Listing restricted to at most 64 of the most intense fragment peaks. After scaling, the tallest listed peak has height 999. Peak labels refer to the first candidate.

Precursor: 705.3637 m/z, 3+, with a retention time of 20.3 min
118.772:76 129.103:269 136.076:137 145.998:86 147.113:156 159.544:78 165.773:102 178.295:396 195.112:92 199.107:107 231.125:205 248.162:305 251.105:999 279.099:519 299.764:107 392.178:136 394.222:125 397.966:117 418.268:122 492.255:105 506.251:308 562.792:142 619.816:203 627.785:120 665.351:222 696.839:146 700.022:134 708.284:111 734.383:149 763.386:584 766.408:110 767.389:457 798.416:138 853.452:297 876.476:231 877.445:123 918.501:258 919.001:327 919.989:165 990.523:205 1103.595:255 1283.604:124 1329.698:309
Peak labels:
- y1 +K, 147.113
- y2 +T, 248.162
- y4 +GI, 418.268
- y7 +SEE, 763.386
- y8 +I, 876.476
- y9 +N, 990.523
- y10 +L, 1103.595
- y12 +PE, 1329.698
- y12^2, 665.351
- y16^2, 918.501
- b2 +DY, 279.099
- b3 +I, 392.178
- b8^2, 506.251
- b9^2 +L, 562.792
- b10^2 +N, 619.816
- y1-H2O, 129.103
- y15-NH3^2, 853.452
- b6-H2O, 767.389
- a2, 251.105
- int(QKH), 394.222
- int(KHPE), 492.255
- Y immonium, 136.076
- y16^2 isotope, 919.001
Interpretation: DYIQKHPELNISEEGITK
Reliability: firm
Formula: C93H148N24O32 | Calculated monoisotopic mass: 2113.0691 Da | Mass error: +0.1 ppm | Backbone bonds with an ion: 10 of 17 | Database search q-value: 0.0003 | Taxon: Homo sapiens | Observed mass: 2113.069 Da | Residues the ladder does not order: D1-Y2, Q4-H6, P7-E8, S12-E14, G15-I16

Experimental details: Species sampled: Homo sapiens. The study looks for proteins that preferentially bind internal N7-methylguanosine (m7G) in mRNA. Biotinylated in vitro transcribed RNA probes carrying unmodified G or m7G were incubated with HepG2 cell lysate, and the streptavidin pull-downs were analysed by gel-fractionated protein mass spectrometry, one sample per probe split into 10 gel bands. Experimental condition: strain: HepG2; material: cell lysate; extract: biotinylated RNA probe streptavidin pull-down; fraction: gel band 04. Digestion protease: trypsin. Which instrument? Orbitrap Fusion Lumos.